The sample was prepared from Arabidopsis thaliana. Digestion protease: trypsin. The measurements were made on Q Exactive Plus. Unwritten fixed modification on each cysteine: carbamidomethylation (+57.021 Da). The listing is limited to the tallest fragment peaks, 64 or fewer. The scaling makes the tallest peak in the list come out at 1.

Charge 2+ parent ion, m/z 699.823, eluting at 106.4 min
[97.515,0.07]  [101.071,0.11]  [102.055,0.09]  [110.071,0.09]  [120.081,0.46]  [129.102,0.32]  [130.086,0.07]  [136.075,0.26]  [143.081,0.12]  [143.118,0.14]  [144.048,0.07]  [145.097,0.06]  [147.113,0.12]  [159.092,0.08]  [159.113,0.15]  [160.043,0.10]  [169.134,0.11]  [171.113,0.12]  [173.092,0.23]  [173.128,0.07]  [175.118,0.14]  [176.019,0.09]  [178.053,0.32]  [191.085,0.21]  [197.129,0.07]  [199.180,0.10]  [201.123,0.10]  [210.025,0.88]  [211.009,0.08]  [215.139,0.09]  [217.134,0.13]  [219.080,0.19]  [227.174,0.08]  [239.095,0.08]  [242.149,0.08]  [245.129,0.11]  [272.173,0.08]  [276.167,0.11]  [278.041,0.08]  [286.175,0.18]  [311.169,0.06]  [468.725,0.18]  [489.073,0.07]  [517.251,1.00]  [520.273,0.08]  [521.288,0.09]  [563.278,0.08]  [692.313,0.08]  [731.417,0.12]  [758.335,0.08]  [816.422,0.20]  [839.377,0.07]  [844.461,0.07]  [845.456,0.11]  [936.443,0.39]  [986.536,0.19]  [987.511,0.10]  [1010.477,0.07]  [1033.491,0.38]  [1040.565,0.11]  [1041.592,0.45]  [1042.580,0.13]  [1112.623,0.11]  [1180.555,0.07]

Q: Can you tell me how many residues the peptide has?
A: 12 amino acid residues.

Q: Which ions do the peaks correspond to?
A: 175.118 = y1 +R, 276.167 = y2 +T, 563.278 = y5 +SAE, 692.313 = y6 +E, 839.377 = y7 +F, 936.443 = y8 +P, 468.725 = y8++, 1033.491 = y9 +P, 517.251 = y9++, 1180.555 = y10 +F, 219.080 = b2 +SM, 191.085 = a2, 102.055 = E immonium, 120.081 = F immonium

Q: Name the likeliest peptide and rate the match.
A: SMFPPFESAETR
Confidence: firm, 99%

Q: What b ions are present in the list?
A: b2.